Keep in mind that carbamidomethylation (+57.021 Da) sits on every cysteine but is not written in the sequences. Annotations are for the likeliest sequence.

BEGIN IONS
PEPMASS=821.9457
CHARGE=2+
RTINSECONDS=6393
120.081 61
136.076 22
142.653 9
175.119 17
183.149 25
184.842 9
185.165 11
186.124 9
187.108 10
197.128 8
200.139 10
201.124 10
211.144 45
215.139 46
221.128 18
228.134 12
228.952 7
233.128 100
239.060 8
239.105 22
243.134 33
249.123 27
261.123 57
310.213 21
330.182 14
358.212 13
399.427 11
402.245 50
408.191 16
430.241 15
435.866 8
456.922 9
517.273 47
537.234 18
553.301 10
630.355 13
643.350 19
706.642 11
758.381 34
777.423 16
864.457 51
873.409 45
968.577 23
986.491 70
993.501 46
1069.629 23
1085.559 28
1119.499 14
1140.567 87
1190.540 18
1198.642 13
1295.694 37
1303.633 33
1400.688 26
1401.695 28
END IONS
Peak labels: immonium F = 120.081 | y1 = 175.119 | b2 = 201.124 | int. PLV = 310.213 | b3-H2O = 330.182 | int. FPL = 358.212 | y4 = 430.241 | y6 = 643.350 | y7 = 758.381 | y8 = 873.409 | y9 = 986.491 | y10 = 1085.559 | y11 = 1198.642 | y12 = 1295.694
Proposed peptide: ISFPLVLDDVNPSAR
P(correct): 0.99
Other possibilities: none in contention
Modifications: none | Chemical formula: C74H119N19O23 | Calculated monoisotopic mass: 1641.8726 Da | Mass error: +2.6 ppm | Bond coverage: 10 of 14 | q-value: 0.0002 | Protein match: Discoidin domain-containing receptor 2 (DDR2, Q16832) | Residues: 318-332 | Measured neutral mass: 1641.877 Da

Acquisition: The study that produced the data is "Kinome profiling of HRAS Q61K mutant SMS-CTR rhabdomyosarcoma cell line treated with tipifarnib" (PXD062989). The sample was sourced from Homo sapiens. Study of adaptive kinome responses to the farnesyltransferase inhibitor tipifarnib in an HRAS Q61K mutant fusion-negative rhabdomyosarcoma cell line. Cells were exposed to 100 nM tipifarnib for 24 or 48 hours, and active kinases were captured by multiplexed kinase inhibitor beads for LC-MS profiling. Recorded for this sample: strain: SMS-CTR; material: rhabdomyosarcoma cell line; genotype: HRAS Q61K mutant; extract: multiplexed kinase inhibitor bead enrichment. The protease used was trypsin. Acquisition details: instrument Q Exactive HF, fragmentation HCD.